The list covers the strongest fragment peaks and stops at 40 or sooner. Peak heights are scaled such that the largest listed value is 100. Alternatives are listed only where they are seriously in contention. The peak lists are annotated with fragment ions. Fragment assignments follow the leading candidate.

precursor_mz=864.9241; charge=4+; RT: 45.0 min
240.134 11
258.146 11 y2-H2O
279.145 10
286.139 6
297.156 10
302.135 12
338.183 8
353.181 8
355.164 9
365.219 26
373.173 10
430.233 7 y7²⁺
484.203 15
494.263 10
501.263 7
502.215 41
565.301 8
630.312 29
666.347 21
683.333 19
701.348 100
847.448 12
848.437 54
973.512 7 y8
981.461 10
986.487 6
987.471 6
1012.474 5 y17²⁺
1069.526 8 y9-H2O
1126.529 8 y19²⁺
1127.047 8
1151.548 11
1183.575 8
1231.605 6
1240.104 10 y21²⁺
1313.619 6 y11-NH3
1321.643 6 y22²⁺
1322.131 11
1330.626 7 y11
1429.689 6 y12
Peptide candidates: {"LIGTNTTNYNLDIQNHNTVNENNNNNKIEK": 0.90}
Monoisotopic mass: 3455.6666 Da; Precursor error: +0.2 ppm; Matched intensity: 14%; Cleavages seen: 8 of 29; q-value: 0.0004; From protein: H/ACA ribonucleoprotein complex subunit 4, putative (PF3D7_1417500, Q8ILS0); Residues: 394-423; Protein's organism: Plasmodium falciparum; Precursor neutral mass: 3455.667 Da

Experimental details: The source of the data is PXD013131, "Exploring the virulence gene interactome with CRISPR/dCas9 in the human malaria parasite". Sample: Plasmodium falciparum 3D7. Recorded for this sample: strain: 3D7. Digestion enzyme: trypsin. Recorded with HCD fragmentation (instrument: Q Exactive HF-X).